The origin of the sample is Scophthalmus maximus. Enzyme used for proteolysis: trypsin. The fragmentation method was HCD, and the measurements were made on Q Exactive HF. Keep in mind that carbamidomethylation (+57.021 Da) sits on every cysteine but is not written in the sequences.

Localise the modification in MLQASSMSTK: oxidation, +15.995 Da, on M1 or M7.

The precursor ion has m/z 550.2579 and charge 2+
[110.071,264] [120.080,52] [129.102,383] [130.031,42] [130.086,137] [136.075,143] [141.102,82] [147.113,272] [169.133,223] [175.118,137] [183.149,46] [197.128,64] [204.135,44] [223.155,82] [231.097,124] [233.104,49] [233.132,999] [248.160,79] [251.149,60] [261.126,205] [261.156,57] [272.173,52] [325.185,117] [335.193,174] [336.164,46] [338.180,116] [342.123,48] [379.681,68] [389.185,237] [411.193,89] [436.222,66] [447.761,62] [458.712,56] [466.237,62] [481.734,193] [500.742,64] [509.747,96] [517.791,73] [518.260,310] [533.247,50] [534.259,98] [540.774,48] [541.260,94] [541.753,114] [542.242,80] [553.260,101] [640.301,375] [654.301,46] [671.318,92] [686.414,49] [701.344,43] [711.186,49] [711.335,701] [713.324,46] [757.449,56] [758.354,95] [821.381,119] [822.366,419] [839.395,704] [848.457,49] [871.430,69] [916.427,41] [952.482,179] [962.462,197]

M1 carries the modification: M(ox)LQASSMSTK. Compatible with y6 at 640.301, y7 at 711.335 and y8 at 839.395: M1. Not compatible: M7.

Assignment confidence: 0.99
Ions assigned:
y1	147.11
y2	248.16
y3	335.19
y4	466.24
y5	553.26
y6	640.30
y7	711.34
y8	839.40
y9	952.48
b2	261.13
b3	389.19
y1-H2O	129.10
y1-NH3	130.09
y8-H2O	821.38
y8-NH3	822.37
y8-H2O²⁺	411.19
b2-CH4SO	197.13
b3-CH4SO	325.19
a2	233.13
precursor-CH4SO²⁺	518.26
precursor-H2O²⁺	541.26
precursor-NH3²⁺	541.75